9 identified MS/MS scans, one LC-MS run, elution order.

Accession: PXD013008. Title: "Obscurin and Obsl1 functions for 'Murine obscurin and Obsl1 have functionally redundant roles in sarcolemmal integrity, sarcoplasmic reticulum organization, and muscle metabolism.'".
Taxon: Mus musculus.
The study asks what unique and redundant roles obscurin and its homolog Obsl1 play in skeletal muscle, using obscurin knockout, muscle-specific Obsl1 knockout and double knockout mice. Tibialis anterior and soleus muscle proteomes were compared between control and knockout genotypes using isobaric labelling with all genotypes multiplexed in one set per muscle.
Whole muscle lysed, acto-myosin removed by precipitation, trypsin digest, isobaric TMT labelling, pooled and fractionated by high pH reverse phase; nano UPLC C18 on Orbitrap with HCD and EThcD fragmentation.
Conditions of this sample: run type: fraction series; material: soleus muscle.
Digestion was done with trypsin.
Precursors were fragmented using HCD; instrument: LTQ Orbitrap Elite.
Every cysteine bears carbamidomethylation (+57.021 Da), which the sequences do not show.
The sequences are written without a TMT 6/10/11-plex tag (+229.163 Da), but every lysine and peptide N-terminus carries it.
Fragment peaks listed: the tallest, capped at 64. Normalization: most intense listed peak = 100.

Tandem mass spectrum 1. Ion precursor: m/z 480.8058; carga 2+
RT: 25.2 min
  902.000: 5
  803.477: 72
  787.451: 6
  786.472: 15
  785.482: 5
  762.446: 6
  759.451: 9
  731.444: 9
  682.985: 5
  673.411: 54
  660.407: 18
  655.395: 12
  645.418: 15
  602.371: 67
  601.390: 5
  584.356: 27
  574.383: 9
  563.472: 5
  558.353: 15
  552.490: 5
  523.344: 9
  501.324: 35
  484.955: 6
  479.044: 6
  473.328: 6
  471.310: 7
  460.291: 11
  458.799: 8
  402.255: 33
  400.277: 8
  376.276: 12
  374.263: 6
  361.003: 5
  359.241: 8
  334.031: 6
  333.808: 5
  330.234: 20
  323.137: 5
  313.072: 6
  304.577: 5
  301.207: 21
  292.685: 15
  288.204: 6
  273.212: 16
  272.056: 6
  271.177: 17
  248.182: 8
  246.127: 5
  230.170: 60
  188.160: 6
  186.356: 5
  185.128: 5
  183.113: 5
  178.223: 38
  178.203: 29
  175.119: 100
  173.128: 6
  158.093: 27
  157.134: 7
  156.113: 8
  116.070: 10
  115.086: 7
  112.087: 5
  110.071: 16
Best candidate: ALSTALR (prob. 0.95)
Molecular formula: C39[13C]4H78N11[15N]O12
Calculated mass: 959.5967 Da
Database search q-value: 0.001
Fragment annotation:
175.119,y1
288.204,y2
359.241,y3
460.291,y4
660.407,y6
301.207,b1
501.324,b3
602.371,b4
673.411,b5
158.093,y1-NH3
271.177,y2-NH3
584.356,b4-H2O
655.395,b5-H2O
273.212,a1
473.328,a3
645.418,a5
157.134,int. AL-CO
185.128,int. AL
112.087,imm(R-NH3)
230.170,intact tag

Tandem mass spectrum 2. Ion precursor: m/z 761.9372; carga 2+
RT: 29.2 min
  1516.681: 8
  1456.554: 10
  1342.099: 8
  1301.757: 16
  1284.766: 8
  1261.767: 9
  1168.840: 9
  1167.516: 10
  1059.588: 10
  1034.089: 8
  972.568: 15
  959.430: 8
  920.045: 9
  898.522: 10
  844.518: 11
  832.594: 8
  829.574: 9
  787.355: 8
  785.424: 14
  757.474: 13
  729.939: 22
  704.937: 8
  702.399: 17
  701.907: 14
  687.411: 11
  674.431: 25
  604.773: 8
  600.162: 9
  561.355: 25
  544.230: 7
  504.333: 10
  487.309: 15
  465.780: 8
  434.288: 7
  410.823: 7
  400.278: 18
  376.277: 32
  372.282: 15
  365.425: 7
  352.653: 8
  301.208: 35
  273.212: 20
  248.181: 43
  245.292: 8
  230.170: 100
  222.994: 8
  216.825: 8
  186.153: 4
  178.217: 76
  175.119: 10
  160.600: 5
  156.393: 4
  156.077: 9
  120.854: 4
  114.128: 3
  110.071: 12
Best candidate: AVSSQM[Oxidation]IGQK (prob. 0.99)
Molecular formula: C59[13C]8H117N15[15N]2O20S
Calculated mass: 1521.8591 Da
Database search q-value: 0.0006
Fragment annotation:
376.277,y1
504.333,y2
561.355,y3
674.431,y4
301.208,b1
400.278,b2
487.309,b3
702.399,b5
757.474,y5-CH4SO
972.568,y7-CH4SO
898.522,b7-CH4SO
273.212,a1
372.282,a2
729.939,parent-CH4SO^2+
230.170,intact tag

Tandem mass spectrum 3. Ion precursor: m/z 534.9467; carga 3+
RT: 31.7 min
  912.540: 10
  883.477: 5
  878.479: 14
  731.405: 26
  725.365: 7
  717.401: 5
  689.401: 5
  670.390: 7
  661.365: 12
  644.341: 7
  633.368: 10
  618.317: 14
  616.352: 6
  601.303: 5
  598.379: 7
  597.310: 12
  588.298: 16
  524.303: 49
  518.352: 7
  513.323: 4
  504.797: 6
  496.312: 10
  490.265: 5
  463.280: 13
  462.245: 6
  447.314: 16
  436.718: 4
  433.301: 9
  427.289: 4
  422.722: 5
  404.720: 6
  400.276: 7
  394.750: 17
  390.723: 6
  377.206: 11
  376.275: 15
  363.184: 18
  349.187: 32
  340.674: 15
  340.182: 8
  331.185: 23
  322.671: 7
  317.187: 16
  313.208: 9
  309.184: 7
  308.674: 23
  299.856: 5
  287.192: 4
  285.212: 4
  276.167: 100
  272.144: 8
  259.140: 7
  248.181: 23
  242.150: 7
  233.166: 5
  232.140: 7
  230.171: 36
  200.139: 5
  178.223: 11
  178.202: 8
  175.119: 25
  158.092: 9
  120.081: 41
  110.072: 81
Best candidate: M[Oxidation]PNHFLQVDTR (prob. 0.99)
Molecular formula: C67[13C]4H112N19[15N]O20S
Calculated mass: 1601.8187 Da
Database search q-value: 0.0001
Fragment annotation:
175.119,y1
276.167,y2
490.265,y4
618.317,y5
731.405,y6
878.479,y7
377.206,b1
588.298,b3
725.365,b4
363.184,b4^2+
436.718,b5^2+
158.092,y1-NH3
259.140,y2-NH3
524.303,b3-CH4SO
661.365,b4-CH4SO
242.150,int. LQ
110.072,imm(H)
120.081,imm(F)
230.171,intact tag

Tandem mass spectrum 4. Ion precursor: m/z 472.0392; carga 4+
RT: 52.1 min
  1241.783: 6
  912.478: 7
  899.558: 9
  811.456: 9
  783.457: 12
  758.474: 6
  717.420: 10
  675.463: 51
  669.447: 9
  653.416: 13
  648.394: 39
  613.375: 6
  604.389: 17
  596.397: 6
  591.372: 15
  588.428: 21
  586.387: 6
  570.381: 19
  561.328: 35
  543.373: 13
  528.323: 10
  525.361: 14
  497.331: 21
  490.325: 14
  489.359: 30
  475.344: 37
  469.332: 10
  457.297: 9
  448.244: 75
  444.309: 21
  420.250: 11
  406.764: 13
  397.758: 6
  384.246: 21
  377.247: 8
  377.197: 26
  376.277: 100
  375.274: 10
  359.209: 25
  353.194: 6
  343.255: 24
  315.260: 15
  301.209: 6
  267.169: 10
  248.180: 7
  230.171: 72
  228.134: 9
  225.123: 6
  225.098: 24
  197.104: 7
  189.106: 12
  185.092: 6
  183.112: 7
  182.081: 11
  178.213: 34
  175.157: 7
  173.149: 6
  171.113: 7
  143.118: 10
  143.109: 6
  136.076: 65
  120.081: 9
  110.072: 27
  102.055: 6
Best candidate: M[Oxidation]ALVGLGVSHSVLK (prob. 0.99)
Molecular formula: C79[13C]8H151N19[15N]2O22S
Calculated mass: 1884.1272 Da
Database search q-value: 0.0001
Fragment annotation:
376.277,y1
489.359,y2
588.428,y3
675.463,y4
406.764,y5^2+
899.558,y6
528.323,y8^2+
613.375,y10^2+
448.244,b2
561.328,b3
717.420,b5
397.758,y5-H2O^2+
384.246,b2-CH4SO
497.331,b3-CH4SO
596.397,b4-CH4SO
653.416,b5-CH4SO
420.250,a2
228.134,int. GLG
110.072,imm(H)
230.171,intact tag

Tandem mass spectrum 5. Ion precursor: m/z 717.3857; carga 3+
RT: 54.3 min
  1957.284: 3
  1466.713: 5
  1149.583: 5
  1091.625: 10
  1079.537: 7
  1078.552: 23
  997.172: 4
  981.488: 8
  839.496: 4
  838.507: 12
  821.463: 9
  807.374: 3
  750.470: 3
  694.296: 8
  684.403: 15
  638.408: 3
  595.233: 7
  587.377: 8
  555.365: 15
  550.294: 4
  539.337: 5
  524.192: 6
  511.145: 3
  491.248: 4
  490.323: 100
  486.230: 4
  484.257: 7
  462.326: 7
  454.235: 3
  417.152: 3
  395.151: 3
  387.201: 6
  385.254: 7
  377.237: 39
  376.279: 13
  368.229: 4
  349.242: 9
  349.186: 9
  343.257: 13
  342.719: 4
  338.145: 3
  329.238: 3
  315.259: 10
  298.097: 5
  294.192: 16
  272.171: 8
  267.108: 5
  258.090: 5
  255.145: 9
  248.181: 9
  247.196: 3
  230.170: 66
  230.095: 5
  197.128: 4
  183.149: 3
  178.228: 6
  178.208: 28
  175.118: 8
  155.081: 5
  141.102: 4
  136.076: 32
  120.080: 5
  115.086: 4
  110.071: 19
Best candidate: FLPPPGYAPCHEAVLPR (prob. 0.99)
Molecular formula: C98[13C]4H153N24[15N]O24S
Calculated mass: 2149.1346 Da
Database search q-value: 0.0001
Fragment annotation:
175.118,y1
272.171,y2
385.254,y3
555.365,y5
684.403,y6
821.463,y7
981.488,y8
491.248,y8^2+
1078.552,y9
1149.583,y10
1466.713,y13
377.237,b1
490.323,b2
587.377,b3
838.507,b6
255.145,y2-NH3
368.229,y3-NH3
349.242,a1
462.326,a2
155.081,int. PG
230.095,int. PC-CO
258.090,int. PC
267.108,int. HE
298.097,int. CH
338.145,int. HEA
349.186,int. PPPG
395.151,int. PCH
486.230,int. PPGYA
524.192,int. PCHE
694.296,int. PCHEAV
110.071,imm(H)
120.080,imm(F)
136.076,imm(Y)
230.170,intact tag

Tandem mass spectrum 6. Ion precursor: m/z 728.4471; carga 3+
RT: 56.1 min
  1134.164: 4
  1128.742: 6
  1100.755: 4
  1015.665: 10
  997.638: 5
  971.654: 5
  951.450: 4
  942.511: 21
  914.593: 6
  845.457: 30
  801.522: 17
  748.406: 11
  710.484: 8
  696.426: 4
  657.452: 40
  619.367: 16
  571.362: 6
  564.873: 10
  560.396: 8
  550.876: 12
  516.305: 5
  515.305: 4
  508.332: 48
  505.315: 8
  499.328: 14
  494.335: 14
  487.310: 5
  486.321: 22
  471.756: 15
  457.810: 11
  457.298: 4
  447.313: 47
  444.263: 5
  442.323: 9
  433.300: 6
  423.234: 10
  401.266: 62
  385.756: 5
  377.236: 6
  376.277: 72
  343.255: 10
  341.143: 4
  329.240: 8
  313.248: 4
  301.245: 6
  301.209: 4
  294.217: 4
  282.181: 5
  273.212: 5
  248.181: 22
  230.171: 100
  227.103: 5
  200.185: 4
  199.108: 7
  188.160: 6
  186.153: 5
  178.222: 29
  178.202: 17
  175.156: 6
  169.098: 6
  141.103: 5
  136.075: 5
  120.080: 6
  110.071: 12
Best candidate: KVDITLLPPENEK (prob. 0.99)
Molecular formula: C91[13C]12H174N19[15N]3O28
Calculated mass: 2182.3182 Da
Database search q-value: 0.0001
Fragment annotation:
376.277,y1
505.315,y2
619.367,y3
748.406,y4
845.457,y5
423.234,y5^2+
942.511,y6
471.756,y6^2+
294.217,b1^2+
801.522,b3
401.266,b3^2+
914.593,b4
457.810,b4^2+
1015.665,b5
508.332,b5^2+
1128.742,b6
564.873,b6^2+
487.310,y2-H2O
997.638,b5-H2O
499.328,b5-H2O^2+
199.108,int. PE-CO
227.103,int. PE
230.171,intact tag

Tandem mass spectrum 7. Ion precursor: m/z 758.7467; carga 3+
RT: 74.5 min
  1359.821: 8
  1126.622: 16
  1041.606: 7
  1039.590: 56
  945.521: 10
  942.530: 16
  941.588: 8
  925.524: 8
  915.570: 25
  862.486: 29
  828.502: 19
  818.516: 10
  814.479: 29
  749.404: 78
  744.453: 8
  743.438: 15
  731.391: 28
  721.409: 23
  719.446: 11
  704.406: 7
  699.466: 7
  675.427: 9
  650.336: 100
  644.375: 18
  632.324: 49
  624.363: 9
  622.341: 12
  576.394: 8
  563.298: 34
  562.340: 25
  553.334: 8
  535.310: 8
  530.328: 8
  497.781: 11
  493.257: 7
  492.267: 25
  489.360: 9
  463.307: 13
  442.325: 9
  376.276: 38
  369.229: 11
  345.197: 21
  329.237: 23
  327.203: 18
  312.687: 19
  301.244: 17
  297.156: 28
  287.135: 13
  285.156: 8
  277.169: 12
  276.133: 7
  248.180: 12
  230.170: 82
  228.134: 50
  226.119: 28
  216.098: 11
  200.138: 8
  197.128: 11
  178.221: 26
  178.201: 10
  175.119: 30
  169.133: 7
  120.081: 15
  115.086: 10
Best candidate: DFASVLTNASPQAVNLLER (prob. 0.99)
Molecular formula: C97[13C]4H165N26[15N]O32
Calculated mass: 2273.2219 Da
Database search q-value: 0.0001
Fragment annotation:
175.119,y1
530.328,y4
644.375,y5
743.438,y6
814.479,y7
942.530,y8
1039.590,y9
1126.622,y10
345.197,b1
492.267,b2
563.298,b3
650.336,b4
749.404,b5
862.486,b6
287.135,y2-NH3
632.324,b4-H2O
731.391,b5-H2O
945.521,b7-H2O
535.310,a3
622.341,a4
721.409,a5
200.138,int. NL-CO
216.098,int. TN
226.119,int. PQ
228.134,int. NL
285.156,int. AVN
297.156,int. PQA
327.203,int. VNL
120.081,imm(F)
230.170,intact tag

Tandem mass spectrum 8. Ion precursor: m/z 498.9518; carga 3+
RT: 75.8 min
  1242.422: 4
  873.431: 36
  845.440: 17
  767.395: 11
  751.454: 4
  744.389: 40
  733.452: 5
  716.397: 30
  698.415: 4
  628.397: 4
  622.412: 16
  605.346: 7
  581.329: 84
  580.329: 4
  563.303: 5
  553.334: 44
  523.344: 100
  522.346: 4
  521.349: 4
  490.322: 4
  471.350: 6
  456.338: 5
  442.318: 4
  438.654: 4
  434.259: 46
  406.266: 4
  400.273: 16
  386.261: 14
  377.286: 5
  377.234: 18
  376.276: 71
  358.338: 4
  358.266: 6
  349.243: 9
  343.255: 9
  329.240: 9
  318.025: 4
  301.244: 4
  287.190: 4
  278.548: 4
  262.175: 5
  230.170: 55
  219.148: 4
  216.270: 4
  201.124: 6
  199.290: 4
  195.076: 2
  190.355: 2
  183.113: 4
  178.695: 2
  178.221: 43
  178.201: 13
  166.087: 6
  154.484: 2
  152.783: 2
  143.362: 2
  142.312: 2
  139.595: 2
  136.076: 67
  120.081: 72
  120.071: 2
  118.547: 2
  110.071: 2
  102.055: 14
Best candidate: FGFYEVFK (prob. 0.99)
Molecular formula: C70[13C]8H109N11[15N]2O16
Calculated mass: 1493.8324 Da
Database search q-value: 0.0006
Fragment annotation:
376.276,y1
523.344,y2
262.175,y2^2+
622.412,y3
751.454,y4
377.234,b1
434.259,b2
581.329,b3
744.389,b4
873.431,b5
358.266,y1-H2O
733.452,y4-H2O
349.243,a1
406.266,a2
553.334,a3
716.397,a4
845.440,a5
102.055,imm(E)
120.081,imm(F)
136.076,imm(Y)
230.170,intact tag

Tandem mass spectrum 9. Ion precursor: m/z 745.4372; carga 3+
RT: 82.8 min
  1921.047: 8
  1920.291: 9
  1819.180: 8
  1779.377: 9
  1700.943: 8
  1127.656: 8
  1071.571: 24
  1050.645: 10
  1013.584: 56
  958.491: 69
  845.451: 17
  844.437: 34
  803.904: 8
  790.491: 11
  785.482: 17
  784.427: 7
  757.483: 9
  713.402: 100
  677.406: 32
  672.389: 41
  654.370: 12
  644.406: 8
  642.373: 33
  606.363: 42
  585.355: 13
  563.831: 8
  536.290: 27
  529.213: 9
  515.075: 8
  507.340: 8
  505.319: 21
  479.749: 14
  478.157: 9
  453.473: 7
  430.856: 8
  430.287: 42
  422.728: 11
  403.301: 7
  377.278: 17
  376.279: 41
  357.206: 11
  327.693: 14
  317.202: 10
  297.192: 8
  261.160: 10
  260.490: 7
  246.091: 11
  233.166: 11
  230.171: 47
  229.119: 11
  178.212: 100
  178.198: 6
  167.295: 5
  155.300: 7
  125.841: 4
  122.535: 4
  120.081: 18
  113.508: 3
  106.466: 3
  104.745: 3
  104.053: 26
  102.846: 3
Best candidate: SIPDAMNLILFLATEK (prob. 0.99)
Molecular formula: C97[13C]8H174N20[15N]2O28S
Calculated mass: 2233.2798 Da
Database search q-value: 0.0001
Fragment annotation:
376.279,y1
505.319,y2
606.363,y3
677.406,y4
790.491,y5
1050.645,y7
317.202,b1
430.287,b2
642.373,b4
713.402,b5
844.437,b6
958.491,b7
1071.571,b8
233.166,int. LF-CO
246.091,int. MN
261.160,int. LF
104.053,imm(M)
120.081,imm(F)
230.171,intact tag